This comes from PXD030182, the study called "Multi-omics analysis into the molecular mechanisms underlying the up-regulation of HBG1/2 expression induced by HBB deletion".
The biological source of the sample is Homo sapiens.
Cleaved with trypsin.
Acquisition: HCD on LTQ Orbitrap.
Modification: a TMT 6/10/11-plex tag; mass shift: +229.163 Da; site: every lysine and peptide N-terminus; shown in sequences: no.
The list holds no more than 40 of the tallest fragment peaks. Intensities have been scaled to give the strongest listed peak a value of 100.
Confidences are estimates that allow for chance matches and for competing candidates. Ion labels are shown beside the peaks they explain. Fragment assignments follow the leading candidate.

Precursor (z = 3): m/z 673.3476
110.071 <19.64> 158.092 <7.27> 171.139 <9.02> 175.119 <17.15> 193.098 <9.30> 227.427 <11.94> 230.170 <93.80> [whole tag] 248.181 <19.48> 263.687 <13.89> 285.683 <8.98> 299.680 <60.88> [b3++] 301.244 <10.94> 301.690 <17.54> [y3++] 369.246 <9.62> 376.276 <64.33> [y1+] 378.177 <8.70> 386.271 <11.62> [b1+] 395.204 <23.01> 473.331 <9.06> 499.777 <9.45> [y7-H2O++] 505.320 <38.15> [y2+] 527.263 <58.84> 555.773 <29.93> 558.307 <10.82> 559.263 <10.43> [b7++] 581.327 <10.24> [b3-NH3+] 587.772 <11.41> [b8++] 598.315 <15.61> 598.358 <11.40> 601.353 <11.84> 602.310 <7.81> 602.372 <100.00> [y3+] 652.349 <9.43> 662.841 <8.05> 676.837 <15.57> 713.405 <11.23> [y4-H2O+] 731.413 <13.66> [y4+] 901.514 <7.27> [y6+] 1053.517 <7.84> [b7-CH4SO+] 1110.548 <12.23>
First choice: RPDQM[Oxidation]EDGLEPEK (firm, 99%)
Formula: C79[13C]8H142N20[15N]2O30S | Precursor error: +0.9 ppm | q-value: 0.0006 | Precursor neutral mass: 2017.021 Da | Order not fixed by the main ion series: P2-D3, Q4-D7